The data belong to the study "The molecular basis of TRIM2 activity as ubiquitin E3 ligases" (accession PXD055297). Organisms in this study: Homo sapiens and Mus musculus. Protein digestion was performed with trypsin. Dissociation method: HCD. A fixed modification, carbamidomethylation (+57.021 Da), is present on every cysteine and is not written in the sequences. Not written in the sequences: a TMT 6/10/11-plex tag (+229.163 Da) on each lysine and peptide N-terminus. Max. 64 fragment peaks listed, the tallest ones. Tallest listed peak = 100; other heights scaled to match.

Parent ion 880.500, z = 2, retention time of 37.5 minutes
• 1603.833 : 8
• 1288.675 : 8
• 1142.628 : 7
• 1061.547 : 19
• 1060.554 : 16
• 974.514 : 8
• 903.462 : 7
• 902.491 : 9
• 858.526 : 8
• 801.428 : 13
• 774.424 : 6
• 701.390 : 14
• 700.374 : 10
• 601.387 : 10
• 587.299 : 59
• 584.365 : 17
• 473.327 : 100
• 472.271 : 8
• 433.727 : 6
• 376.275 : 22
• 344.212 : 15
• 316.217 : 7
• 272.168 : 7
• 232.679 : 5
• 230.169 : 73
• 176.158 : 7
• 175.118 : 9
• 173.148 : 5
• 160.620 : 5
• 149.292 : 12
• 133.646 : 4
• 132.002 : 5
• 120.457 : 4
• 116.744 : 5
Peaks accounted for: 376.275 y1; 473.327 y2; 601.387 y3; 858.526 y6; 344.212 b1; 472.271 b2; 587.299 b3; 700.374 b4; 801.428 b5; 902.491 b6; 1060.554 b8; 584.365 y3-NH3; 316.217 a1; 230.169 tag ion
Match: NQDITTASVQPK, high, 99%
Mods: only the fixed ones
Calculated monoisotopic mass: 1758.9882 Da
Bond coverage: 10 of 11
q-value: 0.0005
Source protein: RNA-binding protein 33 (Rbm33, Q9CXK9)
Taxon: Mus musculus
Neutral mass: 1758.985 Da
Residues the ladder does not order: A7-S8